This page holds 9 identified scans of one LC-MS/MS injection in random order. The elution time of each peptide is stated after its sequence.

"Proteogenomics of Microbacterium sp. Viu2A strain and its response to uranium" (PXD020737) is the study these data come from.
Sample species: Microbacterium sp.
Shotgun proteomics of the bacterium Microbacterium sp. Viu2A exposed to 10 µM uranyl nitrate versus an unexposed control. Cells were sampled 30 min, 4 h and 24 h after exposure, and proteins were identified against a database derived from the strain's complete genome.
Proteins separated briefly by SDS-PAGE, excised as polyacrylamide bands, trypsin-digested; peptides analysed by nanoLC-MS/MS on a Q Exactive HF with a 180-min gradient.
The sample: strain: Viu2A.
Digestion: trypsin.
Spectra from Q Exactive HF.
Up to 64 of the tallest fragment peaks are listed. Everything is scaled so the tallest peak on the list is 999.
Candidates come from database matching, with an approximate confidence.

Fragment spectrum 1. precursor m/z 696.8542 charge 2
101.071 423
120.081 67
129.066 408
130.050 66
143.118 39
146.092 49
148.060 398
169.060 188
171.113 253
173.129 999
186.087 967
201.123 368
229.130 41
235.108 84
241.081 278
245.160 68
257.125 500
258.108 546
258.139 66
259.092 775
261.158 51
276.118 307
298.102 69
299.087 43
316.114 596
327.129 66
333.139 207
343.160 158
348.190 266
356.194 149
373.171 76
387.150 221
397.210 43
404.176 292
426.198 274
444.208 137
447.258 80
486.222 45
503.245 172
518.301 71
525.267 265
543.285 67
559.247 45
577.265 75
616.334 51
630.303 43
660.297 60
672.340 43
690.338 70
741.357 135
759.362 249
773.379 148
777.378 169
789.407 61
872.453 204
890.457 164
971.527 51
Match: TVGDAVSFIVAGQE [very high, 99%]
Peaks accounted for: 148.060 [y1 +E], 276.118 [y2 +Q], 333.139 [y3 +G], 404.176 [y4 +A], 503.245 [y5 +V], 616.334 [y6 +I], 201.123 [b2 +TV], 373.171 [b4 +GD], 444.208 [b5 +A], 630.303 [b7 +VS], 777.378 [b8 +F], 890.457 [b9 +I], 130.050 [y1-H2O], 258.108 [y2-H2O], 259.092 [y2-NH3], 316.114 [y3-NH3], 387.150 [y4-NH3], 486.222 [y5-NH3], 426.198 [b5-H2O], 525.267 [b6-H2O], 759.362 [b8-H2O], 872.453 [b9-H2O], 971.527 [b10-H2O], 173.129 [a2], 129.066 [int. AG], 143.118 [int. AV-CO], 171.113 [int. AV], 186.087 [int. GQ], 235.108 [int. SF], 257.125 [int. AGQ], 261.158 [int. FI], 343.160 [int. VGDA], 348.190 [int. SFI], 356.194 [int. VAGQ], 447.258 [int. VSFI], 101.071 [immonium Q], 120.081 [immonium F]
RT: 106.0 min

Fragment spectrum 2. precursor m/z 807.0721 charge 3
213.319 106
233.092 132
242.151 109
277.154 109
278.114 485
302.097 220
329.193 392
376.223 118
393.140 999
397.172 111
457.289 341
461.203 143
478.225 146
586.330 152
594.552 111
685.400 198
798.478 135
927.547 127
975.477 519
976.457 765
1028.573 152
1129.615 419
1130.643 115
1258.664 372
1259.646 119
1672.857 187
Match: YNDIQIGDEIETTELVEKPRG [very high, 99%]
Peaks accounted for: 329.193 [y3 +PRG], 457.289 [y4 +K], 586.330 [y5 +E], 685.400 [y6 +V], 798.478 [y7 +L], 1028.573 [y9 +TE], 1129.615 [y10 +T], 1258.664 [y11 +E], 278.114 [b2 +YN], 393.140 [b3 +D], 242.151 [int. IQ], 302.097 [int. GDE]
RT: 83.5 min

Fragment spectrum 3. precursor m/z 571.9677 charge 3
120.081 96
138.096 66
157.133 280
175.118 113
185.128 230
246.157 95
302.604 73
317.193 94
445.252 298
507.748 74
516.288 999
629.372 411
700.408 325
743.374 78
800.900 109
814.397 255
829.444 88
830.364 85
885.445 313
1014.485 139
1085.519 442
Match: LAADRSEAAEALAQAAR [very high, 99%]
Peaks accounted for: 175.118 [y1 +R], 246.157 [y2 +A], 317.193 [y3 +A], 445.252 [y4 +Q], 516.288 [y5 +A], 629.372 [y6 +L], 700.408 [y7 +A], 829.444 [y8 +E], 800.900 [y16^2+], 185.128 [b2 +LA], 743.374 [b7], 814.397 [b8 +A], 885.445 [b9 +A], 1014.485 [b10 +E], 507.748 [b10^2+], 1085.519 [b11 +A], 157.133 [a2]
RT: 58.4 min

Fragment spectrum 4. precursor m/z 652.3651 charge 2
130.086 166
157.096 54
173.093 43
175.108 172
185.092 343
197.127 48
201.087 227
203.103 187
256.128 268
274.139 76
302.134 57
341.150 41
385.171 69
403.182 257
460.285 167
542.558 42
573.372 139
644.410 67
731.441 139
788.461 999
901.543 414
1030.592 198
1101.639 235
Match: TTAEIGSAITARL [very high, 99%]
Peaks accounted for: 460.285 [y4], 573.372 [y5 +I], 644.410 [y6 +A], 731.441 [y7 +S], 788.461 [y8 +G], 901.543 [y9 +I], 1030.592 [y10 +E], 203.103 [b2 +TT], 274.139 [b3 +A], 403.182 [b4 +E], 185.092 [b2-H2O], 256.128 [b3-H2O], 385.171 [b4-H2O], 175.108 [a2], 173.093 [int. TA], 201.087 [int. AE], 302.134 [int. TAE]
RT: 78.0 min

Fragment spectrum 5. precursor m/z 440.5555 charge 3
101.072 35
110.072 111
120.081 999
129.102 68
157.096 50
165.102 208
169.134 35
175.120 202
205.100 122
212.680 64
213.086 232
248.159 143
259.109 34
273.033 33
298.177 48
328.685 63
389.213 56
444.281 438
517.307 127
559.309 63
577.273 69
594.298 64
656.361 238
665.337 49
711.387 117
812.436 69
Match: FQTMTGHKVDR [very high, 99%]
Peaks accounted for: 175.120 [y1 +R], 389.213 [y3 +VD], 517.307 [y4 +K], 711.387 [y6 +GH], 812.436 [y7 +T], 259.109 [b2-NH3], 101.072 [immonium Q], 110.072 [immonium H], 120.081 [immonium F]
Looks chimeric with: QIHSGAAPDPVTK [z=3] - 248.159 [y2], 444.281 [y4], 559.309 [y5], 594.298 [b6], 656.361 [y6], 665.337 [b7]
RT: 19.4 min

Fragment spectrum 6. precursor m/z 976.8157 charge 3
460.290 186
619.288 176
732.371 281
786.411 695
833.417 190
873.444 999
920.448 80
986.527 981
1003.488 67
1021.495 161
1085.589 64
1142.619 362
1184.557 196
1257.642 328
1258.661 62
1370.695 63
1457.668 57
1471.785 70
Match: RM[Oxidation]DSILTSTYGSETLDGVLSPNDTLAR [very high, 99%]
Peaks accounted for: 460.290 [y4], 786.411 [y7 +PND], 873.444 [y8 +S], 986.527 [y9 +L], 1085.589 [y10 +V], 1142.619 [y11 +G], 1257.642 [y12 +D], 1471.785 [y14 +TL], 619.288 [b5], 732.371 [b6 +L], 833.417 [b7 +T], 920.448 [b8 +S], 1021.495 [b9 +T], 1184.557 [b10 +Y], 1457.668 [b13 +GSE], 1003.488 [b9-H2O]
RT: 101.0 min

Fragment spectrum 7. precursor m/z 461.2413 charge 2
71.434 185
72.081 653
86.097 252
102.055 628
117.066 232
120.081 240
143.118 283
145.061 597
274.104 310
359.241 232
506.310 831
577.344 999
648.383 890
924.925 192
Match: SGEAAFAIR [very high, 99%]
Peaks accounted for: 359.241 [y3 +AIR], 506.310 [y4 +F], 577.344 [y5 +A], 648.383 [y6 +A], 145.061 [b2 +SG], 274.104 [b3 +E], 117.066 [a2], 86.097 [immonium L/I], 102.055 [immonium E], 120.081 [immonium F]
RT: 46.9 min

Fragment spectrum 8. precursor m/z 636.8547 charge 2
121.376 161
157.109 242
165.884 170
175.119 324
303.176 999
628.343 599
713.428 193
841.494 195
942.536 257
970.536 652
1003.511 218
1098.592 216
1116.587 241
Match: RITGVSVQEQR [very high, 99%]
Peaks accounted for: 175.119 [y1 +R], 303.176 [y2 +Q], 1003.511 [y9], 1116.587 [y10 +I], 713.428 [b7], 841.494 [b8 +Q], 970.536 [b9 +E], 1098.592 [b10 +Q], 157.109 [y1-H2O], 942.536 [a9], 628.343 [prec-NH3^2+]
RT: 23.8 min

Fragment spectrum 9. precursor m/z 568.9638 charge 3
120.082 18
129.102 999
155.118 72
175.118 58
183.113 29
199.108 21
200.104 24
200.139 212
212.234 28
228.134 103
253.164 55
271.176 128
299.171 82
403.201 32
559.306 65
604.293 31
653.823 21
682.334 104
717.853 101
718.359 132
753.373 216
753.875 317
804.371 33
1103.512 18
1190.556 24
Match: AKAAGVSEAVFDRGGNR [very high, 99%]
Peaks accounted for: 175.118 [y1 +R], 403.201 [y4 +GGN], 559.306 [y5 +R], 604.293 [y11^2+], 653.823 [y12^2+ +V], 682.334 [y13^2+ +G], 717.853 [y14^2+ +A], 753.373 [y15^2+ +A], 200.139 [b2 +AK], 271.176 [b3 +A], 804.371 [y7-NH3], 1103.512 [y10-NH3], 1190.556 [y11-NH3], 183.113 [b2-NH3], 253.164 [b3-H2O], 200.104 [int. AAG], 228.134 [int. AGV], 299.171 [int. AAGV], 120.082 [immonium F], 718.359 [y14^2+ isotope], 753.875 [y15^2+ isotope]
RT: 34.6 min